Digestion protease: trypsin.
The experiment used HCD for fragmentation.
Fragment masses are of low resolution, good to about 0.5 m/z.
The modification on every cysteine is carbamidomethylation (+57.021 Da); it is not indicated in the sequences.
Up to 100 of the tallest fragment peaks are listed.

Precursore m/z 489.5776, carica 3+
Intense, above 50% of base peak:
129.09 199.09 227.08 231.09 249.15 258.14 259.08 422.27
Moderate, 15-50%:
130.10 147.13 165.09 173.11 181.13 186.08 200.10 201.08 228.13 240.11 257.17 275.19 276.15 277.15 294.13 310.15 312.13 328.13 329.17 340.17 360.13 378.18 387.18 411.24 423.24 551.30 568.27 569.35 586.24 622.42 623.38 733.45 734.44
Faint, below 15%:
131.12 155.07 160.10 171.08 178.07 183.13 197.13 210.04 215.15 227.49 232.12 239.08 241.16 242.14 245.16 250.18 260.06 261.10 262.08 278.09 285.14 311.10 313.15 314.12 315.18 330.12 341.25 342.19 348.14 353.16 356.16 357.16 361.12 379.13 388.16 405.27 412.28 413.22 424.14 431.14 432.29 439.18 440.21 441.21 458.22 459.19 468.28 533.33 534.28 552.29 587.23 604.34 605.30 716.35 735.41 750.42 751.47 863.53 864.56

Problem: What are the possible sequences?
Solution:
* EFTPELQAEFQK | 0.99

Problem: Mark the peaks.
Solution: 258.14 (y2-NH3); 249.15 (a2); 129.09 (y1-H2O); 422.27 (y3); 277.15 (b2); 257.17 (y2-H2O); 276.15 (y4++); 622.42 (y5); 147.13 (y1); 275.19 (y2); 378.18 (b3); 586.24 (b5-H2O); 551.30 (y4); 533.33 (y4-H2O); 604.34 (b5 or y5-H2O); 405.27 (y3-NH3); 750.42 (y6); 863.53 (y7)

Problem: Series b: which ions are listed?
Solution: b2 and b3.